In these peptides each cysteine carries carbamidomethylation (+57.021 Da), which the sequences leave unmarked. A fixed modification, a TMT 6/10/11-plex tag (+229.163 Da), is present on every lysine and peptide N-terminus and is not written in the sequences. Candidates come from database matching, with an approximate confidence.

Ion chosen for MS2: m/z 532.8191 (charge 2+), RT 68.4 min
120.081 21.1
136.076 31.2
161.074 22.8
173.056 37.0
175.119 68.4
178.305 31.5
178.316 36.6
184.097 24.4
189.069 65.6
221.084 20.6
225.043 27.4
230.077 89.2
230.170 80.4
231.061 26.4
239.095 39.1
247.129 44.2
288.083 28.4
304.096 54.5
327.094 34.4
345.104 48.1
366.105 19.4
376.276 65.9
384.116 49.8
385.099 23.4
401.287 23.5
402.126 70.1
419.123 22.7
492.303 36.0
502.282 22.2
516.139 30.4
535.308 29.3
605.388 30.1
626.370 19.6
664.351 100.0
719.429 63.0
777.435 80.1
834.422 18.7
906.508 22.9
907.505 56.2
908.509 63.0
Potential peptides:
1) ASFELLR (95%)
Modifications: only the fixed ones
Molecular formula: C46[13C]4H82N11[15N]O13
Share of listed intensity explained: 24%
Cleavages seen: 4 of 6
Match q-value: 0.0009
Measured neutral mass: 1063.624 Da
Peak identities: Imm-F at 120.081; y1 at 175.119; whole tag at 230.170; y3 at 401.287; b3 at 535.308; b4 at 664.351; b5 at 777.435

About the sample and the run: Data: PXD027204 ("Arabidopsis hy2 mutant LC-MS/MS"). The sample comes from Arabidopsis thaliana. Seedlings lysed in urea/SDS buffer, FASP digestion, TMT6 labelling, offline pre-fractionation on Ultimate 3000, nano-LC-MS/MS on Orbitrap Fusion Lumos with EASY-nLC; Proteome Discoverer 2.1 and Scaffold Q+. Conditions of this sample: strain: Col-4; material: seedlings; genotype: wild type; medium: half-strength Murashige and Skoog, 1% sucrose, agar; fraction: 5. Protease used: trypsin. Instrument = Orbitrap Fusion Lumos; fragmentation = HCD.